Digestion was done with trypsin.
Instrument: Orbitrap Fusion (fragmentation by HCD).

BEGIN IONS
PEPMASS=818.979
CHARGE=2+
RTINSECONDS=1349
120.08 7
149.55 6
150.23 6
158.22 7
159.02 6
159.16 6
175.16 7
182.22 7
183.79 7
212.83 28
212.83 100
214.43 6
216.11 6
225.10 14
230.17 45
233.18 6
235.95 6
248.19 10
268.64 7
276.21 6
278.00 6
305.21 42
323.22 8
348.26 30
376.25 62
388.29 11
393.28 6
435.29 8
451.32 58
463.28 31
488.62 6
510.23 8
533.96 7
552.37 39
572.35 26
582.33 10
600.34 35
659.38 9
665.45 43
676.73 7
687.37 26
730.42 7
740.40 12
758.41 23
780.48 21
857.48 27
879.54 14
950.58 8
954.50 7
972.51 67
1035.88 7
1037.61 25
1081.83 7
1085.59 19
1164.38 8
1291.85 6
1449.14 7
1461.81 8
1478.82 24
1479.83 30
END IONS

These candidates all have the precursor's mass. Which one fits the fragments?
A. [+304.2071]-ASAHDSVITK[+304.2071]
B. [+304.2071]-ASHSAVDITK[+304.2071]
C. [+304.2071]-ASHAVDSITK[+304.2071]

Answer: B

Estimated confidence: 99%
What each peak is:
mz,ion
451.32,y1 +K[+304.2071]
552.37,y2 +T
665.45,y3 +I
780.48,y4 +D
879.54,y5 +V
950.58,y6 +A
1037.61,y7 +S
376.25,b1 +[+304.2071]-A
463.28,b2 +S
600.34,b3 +H
687.37,b4 +S
758.41,b5 +A
857.48,b6 +V
972.51,b7 +D
1085.59,b8 +I
582.33,b3-H2O
740.40,b5-H2O
954.50,b7-H2O
348.26,a1
435.29,a2
572.35,a3
659.38,a4
730.42,a5
225.10,internal-SH
305.21,cleaved tag